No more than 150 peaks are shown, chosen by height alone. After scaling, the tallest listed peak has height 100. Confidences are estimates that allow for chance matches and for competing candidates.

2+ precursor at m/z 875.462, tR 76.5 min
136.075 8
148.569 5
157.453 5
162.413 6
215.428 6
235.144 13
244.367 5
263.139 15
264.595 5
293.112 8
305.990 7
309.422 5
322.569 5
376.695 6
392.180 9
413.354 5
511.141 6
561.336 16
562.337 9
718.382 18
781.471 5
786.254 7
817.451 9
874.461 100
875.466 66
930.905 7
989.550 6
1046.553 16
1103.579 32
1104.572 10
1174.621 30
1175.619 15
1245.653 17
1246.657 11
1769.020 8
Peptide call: VYELAAGGTAVGTGLNTR
Reliability: 99%
Not ruled out: n/a
Elemental formula: C75H124N22O26; Calculated mass: 1748.9057 Da; Bonds covered: 8 of 17; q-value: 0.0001; From protein: Fumarate hydratase, mitochondrial (FH, A0A671VNF3); Location: 258-275; Stretches of unproven order: V1-Y2, G8-A10, G12-R18
Interpreted peaks:
ion	m/z
y12+	1103.579
y13+	1174.621
y7+	718.382
y14+	1245.653
y11+	1046.553
b2+	263.139
y13+ isotope	1175.619
a2+	235.144
y14+ isotope	1246.657
b3+	392.180
y8+	817.451
imm(Y)	136.075
internal YE	293.112

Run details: The sample was prepared from Sparus aurata. The sample: material: liver; trial: overcrowding; time: 54 days. Protease used: trypsin. Acquired on Q Exactive.